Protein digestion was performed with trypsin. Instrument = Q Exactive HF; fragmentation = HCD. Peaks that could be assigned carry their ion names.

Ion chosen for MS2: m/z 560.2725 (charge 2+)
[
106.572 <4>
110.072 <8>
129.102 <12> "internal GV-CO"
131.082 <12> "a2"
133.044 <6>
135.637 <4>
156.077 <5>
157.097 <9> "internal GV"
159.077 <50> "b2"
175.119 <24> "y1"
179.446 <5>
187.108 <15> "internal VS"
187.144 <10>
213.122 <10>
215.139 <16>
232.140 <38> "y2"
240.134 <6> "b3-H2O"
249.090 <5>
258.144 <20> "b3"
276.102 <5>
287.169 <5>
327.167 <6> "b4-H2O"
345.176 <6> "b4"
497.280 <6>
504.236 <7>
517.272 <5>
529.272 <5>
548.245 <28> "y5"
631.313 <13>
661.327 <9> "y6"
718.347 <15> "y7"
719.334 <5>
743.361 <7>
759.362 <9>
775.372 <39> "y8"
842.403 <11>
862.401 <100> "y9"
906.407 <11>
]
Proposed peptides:
1. TGVSGGISNDGR: confident, 99%
Molecular formula: C43H74N16O19
Calculated monoisotopic mass: 1118.5316 Da
Precursor neutral mass: 1118.530 Da
Specificity: one end was not made by the enzyme
Stretches of unproven order: T1-G2, S8-D10